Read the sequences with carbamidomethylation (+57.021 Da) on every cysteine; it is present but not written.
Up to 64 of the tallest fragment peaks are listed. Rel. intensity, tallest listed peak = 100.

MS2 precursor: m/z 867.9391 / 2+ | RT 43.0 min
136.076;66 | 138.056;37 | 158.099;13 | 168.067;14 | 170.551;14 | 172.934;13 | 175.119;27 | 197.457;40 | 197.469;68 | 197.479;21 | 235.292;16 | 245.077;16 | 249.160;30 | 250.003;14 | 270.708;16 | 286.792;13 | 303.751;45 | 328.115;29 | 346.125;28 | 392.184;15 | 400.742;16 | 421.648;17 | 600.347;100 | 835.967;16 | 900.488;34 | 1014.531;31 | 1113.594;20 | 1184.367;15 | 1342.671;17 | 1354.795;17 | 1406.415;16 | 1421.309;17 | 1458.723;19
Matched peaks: 136.076 imm Y, 175.119 y1, 249.160 a2, 328.115 int. DET-H2O, 346.125 int. DET, 392.184 b3, 600.347 y5, 900.488 y8, 1014.531 y9, 1113.594 y10, 1458.723 y13
Rank 1: YIDETVNSNVPTNIR, probability 0.99
Formula: C74H119N21O27; Calculated mass: 1733.8584 Da; Matched intensity: 46%; Backbone bonds with an ion: 7 of 14; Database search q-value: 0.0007; Protein: Fibrinogen beta chain (FGB, F6PH38); Position in protein: 186-200; Taxon: Equus caballus; Peptide ends: one end was not made by the enzyme; Residues whose order the peaks leave open: Y1-I2, E4-T5, S8-V10, P11-I14

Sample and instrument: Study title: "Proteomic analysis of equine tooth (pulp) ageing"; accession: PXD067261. The sample originates from Equus caballus. The sample: material: dental pulp of cheek tooth; extract: guanidine hydrochloride extract. Proteolysis was carried out with trypsin. The instrument used was Q Exactive HF.